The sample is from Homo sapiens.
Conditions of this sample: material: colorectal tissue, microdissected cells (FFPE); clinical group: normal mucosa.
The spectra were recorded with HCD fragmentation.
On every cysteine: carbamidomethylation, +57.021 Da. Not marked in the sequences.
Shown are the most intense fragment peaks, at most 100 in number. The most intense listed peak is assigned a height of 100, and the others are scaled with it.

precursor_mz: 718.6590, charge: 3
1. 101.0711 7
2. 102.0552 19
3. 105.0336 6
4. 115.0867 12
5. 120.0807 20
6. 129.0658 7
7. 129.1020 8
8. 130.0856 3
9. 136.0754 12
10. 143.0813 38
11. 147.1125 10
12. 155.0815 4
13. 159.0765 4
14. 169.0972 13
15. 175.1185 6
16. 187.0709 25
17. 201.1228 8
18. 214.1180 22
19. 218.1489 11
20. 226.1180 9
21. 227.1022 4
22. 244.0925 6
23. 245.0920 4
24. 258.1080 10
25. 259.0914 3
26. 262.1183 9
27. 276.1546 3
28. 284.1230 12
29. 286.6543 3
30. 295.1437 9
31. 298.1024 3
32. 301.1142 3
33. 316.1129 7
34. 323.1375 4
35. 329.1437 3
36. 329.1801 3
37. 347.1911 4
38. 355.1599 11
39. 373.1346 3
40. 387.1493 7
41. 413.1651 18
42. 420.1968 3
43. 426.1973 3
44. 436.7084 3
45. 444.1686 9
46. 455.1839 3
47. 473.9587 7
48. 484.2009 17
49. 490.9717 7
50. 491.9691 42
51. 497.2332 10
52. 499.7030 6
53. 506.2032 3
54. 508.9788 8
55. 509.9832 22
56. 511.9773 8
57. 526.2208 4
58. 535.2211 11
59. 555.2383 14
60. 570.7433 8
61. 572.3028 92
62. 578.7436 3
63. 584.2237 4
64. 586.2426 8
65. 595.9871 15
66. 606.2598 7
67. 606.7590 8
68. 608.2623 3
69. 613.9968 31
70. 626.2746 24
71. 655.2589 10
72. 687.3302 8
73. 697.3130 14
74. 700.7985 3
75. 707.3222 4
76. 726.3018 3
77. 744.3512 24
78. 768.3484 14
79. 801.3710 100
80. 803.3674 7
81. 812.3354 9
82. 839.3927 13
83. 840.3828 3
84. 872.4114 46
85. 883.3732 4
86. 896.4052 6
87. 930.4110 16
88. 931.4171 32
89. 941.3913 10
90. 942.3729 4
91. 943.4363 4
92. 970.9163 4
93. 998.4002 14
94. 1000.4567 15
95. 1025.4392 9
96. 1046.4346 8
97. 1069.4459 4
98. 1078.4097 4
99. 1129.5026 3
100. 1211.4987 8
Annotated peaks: 147.1125 y(1) +K, 218.1489 y(2) +A, 347.1911 y(3) +E, 572.3028 y(5) +PQ, 286.6543 y(5)++, 687.3302 y(6) +D, 744.3512 y(7) +G, 801.3710 y(8) +G, 872.4114 y(9) +A, 436.7084 y(9)++, 943.4363 y(10) +A, 1000.4567 y(11) +G, 1129.5026 y(12) +E, 970.9163 y(21)++, 143.0813 b(2) +AA, 214.1180 b(3) +A, 497.2332 b(6) +PGE, 626.2746 b(7) +E, 697.3130 b(8) +A, 768.3484 b(9) +A, 839.3927 b(10) +A, 896.4052 b(11) +G, 1025.4392 b(12) +E, 1211.4987 b(14) +EG, 129.1020 y(1)-H2O, 130.0856 y(1)-NH3, 201.1228 y(2)-NH3, 329.1801 y(3)-H2O, 608.2623 b(7)-H2O, 115.0867 a(2), 129.0658 internal AG, 155.0815 internal PG, 159.0765 internal GE-CO, 169.0972 internal AP, 187.0709 internal GE, 226.1180 internal PQ, 258.1080 internal QE, 259.0914 internal EE, 284.1230 internal PGE, 298.1024 internal GEE-H2O, 301.1142 internal AGGD, 316.1129 internal GEE, 329.1437 internal QEA, 355.1599 internal PQE, 373.1346 internal GEEG, 387.1493 internal GEEA, 413.1651 internal PGEE, 426.1973 internal PQEA, 484.2009 internal PGEEA, 555.2383 internal PGEEAA, 101.0711 imm. Q, 102.0552 imm. E
Possible sequences:
1. AAAPGEEAAAGEEGAAGGDPQEAK (confident)
Modifications: none
Chemical formula: C87H136N26O38
Theoretical neutral mass: 2152.9509 Da
Mass error: +2.0 ppm
Intensity explained: 62%
Bond coverage: 19 of 23
Precursor neutral mass: 2152.955 Da
Residues whose order the peaks leave open: P4-E6, P20-Q21